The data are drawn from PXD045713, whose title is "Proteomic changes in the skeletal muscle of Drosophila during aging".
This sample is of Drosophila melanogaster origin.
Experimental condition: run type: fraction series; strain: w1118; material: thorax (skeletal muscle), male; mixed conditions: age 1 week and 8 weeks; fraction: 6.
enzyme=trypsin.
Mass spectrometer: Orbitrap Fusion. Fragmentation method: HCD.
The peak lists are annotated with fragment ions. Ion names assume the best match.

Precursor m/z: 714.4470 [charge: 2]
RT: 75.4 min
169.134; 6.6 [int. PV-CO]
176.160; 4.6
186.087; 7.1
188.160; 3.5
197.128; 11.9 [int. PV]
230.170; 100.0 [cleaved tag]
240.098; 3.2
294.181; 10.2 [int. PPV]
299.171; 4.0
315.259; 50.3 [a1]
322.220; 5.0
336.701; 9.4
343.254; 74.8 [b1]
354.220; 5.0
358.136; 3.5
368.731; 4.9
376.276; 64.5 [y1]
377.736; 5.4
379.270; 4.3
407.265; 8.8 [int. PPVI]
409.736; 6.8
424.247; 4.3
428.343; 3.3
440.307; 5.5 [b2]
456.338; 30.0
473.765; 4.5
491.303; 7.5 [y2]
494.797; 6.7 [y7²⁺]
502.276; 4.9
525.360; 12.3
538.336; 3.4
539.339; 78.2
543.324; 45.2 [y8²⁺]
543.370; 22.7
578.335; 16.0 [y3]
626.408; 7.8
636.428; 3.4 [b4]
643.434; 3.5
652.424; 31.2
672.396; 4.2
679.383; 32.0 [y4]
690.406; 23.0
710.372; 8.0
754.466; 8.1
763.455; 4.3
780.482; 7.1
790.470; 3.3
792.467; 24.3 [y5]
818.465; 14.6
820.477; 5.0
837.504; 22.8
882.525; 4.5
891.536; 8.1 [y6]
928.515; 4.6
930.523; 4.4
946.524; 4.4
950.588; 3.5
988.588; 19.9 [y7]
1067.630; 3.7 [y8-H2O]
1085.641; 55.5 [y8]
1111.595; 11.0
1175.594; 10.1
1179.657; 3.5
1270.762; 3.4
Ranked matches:
#1 (+229.16)-LPPVITSDK(+229.16)	99%
Modified residues: a TMT 6/10/11-plex tag on the N-terminus and a TMT 6/10/11-plex tag on K9 | Elemental formula: C60[13C]8H116N12[15N]2O18 | Calculated mass: 1426.8801 Da | Precursor error: -0.5 ppm | Matched intensity: 57% | Source protein: Titin (sls, Q9I7U4)